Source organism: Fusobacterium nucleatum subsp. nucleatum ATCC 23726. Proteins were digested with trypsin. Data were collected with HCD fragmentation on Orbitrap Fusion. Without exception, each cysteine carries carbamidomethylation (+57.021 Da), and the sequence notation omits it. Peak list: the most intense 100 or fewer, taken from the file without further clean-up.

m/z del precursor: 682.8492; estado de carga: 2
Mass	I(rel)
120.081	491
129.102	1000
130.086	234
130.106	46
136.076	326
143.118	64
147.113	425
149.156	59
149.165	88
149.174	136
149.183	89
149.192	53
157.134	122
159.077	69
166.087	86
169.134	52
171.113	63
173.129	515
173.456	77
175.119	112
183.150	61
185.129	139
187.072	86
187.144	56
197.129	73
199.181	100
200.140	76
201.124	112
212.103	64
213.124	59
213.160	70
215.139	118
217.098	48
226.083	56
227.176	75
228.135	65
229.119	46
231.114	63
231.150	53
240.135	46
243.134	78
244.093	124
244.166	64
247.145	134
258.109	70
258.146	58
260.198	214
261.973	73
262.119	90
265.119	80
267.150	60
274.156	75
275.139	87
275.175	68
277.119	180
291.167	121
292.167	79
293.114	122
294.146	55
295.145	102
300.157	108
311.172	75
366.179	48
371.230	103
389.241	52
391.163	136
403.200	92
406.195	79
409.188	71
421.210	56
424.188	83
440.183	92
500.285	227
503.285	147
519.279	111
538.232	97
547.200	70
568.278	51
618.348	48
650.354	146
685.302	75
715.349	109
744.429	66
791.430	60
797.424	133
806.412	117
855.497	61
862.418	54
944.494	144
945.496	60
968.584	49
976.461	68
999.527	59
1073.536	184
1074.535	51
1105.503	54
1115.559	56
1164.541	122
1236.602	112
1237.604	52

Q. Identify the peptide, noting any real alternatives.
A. KYEFFFNEIK
Chance of being right: 99%

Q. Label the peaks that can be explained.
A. imm(F) at 120.081; y1-H2O at 129.102; y1-NH3 at 130.086; y1-H2O+i at 130.106; imm(Y) at 136.076; y1 at 147.113; y2 at 260.198; b2-H2O at 274.156; b2-NH3 at 275.139; b2 at 292.167; y3-H2O at 371.230; y3 at 389.241; int FNE at 391.163; b3-H2O at 403.200; int FFN at 409.188; b3 at 421.210; int EFF at 424.188; int YEF at 440.183; y4 at 503.285; int FFNE at 538.232; b4 at 568.278; y5 at 650.354; b5 at 715.349; y6 at 797.424; b6 at 862.418; y7 at 944.494; y7+i at 945.496; b7 at 976.461; y8 at 1073.536; y8+i at 1074.535; b8 at 1105.503; y9 at 1236.602; y9+i at 1237.604

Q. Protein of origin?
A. Heptosyltransferase (HMPREF0397_0426, D5RB41), residues 209 to 218.